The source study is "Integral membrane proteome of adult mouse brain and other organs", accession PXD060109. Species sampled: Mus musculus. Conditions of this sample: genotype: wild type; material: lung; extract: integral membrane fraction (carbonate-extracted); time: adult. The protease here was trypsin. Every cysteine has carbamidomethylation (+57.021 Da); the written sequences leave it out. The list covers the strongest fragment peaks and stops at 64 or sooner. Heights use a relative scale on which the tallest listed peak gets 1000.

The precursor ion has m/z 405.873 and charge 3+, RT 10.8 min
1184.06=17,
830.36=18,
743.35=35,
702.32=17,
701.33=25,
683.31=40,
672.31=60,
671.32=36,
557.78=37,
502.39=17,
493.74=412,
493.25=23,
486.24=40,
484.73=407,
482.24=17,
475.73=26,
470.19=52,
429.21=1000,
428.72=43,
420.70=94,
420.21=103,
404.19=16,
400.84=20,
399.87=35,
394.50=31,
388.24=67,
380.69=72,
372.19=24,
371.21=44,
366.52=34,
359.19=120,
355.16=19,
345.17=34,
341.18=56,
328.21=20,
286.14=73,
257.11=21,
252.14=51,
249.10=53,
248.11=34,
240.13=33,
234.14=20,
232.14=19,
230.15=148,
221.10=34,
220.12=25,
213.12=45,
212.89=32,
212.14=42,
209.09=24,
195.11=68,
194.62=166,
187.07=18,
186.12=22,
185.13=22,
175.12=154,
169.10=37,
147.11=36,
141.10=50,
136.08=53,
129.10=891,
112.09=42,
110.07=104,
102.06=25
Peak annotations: 175.12 = y1; 388.24 = y3; 194.62 = y3^2+; 252.14 = y4^2+; 345.17 = y6^2+; 380.69 = y7^2+; 429.21 = y8^2+; 493.74 = y9^2+; 557.78 = y10^2+; 230.15 = b2; 359.19 = b3; 486.24 = y4-NH3; 671.32 = y6-H2O; 672.31 = y6-NH3; 743.35 = y7-NH3; 420.21 = y8-H2O^2+; 420.70 = y8-NH3^2+; 484.73 = y9-H2O^2+; 212.14 = b2-H2O; 213.12 = b2-NH3; 341.18 = b3-H2O; 399.87 = prec-H2O^3+; 141.10 = int(PA-CO); 169.10 = int(PA); 187.07 = int(GE); 355.16 = int(EPAG); 470.19 = int(PAGEN[Deamidated]); 102.06 = Imm-E; 112.09 = Imm-R-NH3
Likeliest peptide: TKEPAGEN[Deamidated]GRR
Match confidence: firm, 99%
Other candidates: none
Explained intensity: 63%
Taxon: Mus musculus
Precursor neutral mass: 1214.597 Da